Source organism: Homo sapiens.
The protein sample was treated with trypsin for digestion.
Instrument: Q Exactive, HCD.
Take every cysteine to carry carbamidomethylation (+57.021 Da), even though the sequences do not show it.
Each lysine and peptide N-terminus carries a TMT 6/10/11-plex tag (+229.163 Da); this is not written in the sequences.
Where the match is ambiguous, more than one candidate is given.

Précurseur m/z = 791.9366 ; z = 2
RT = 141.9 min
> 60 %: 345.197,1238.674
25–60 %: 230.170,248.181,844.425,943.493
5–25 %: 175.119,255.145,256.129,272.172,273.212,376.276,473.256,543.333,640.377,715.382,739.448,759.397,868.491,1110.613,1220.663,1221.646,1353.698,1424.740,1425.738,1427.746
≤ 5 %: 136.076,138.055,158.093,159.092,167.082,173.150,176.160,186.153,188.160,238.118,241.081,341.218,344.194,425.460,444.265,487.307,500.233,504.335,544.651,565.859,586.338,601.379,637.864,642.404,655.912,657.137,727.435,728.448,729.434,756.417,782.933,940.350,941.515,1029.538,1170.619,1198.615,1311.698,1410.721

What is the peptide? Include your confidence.
N[+0.9840]QLEEVPSALPR - 99%

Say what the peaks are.
b1	345.197
y11	1238.674
cleaved tag	230.170
b5	844.425
b6	943.493
y6	640.377
y2-NH3	255.145
y11-NH3	1221.646
y7	739.448
y11-H2O	1220.663
y1	175.119
y2	272.172
y8	868.491
b4	715.382
b2	473.256
y10	1110.613
internal-PSA	256.129
internal-PSA-H2O	238.118
b10	1311.698
b3	586.338
b9	1198.615
a9	1170.619
y1-NH3	158.093
parent-H2O(2+)	782.933
internal-QLEE	500.233